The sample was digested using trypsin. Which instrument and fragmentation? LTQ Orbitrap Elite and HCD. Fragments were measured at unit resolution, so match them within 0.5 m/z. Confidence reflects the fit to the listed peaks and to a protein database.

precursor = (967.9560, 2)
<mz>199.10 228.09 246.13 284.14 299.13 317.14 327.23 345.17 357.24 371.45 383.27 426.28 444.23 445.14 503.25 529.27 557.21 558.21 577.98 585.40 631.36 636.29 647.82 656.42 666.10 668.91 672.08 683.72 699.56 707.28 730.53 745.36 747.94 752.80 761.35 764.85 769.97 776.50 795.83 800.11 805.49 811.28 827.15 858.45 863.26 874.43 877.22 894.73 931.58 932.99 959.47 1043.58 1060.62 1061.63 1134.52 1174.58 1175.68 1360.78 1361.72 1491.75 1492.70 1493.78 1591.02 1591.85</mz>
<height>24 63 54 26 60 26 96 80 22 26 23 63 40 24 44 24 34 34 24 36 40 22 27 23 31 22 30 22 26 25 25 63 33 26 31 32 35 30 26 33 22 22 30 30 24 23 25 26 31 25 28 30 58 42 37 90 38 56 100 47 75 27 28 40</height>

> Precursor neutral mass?
With 1.00728 as the proton mass, (m/z − 1.00728) × 2 = 1933.897 Da.

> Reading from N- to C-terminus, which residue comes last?
K, that is, lysine.

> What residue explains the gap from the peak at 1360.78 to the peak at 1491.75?
For a gap of 130.97, the match is methionine (M), with residue mass 131.04.

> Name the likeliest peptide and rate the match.
SGTVVMWNWENQDQLK, probability 99%

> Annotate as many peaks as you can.
503.25 -> y4, 631.36 -> y5, 745.36 -> y6, 874.43 -> y7, 1060.62 -> y8, 1174.58 -> y9, 1360.78 -> y10, 1491.75 -> y11, 795.83 -> y12²⁺, 246.13 -> b3, 345.17 -> b4, 444.23 -> b5, 761.35 -> b7, 672.08 -> y10-H2O²⁺, 228.09 -> b3-H2O, 327.23 -> b4-H2O, 426.28 -> b5-H2O, 557.21 -> b6-H2O, 858.45 -> b8-NH3, 317.14 -> a4, 1043.58 -> b9-H2O or y8-NH3, 1061.63 -> y8 13C, 1175.68 -> y9 13C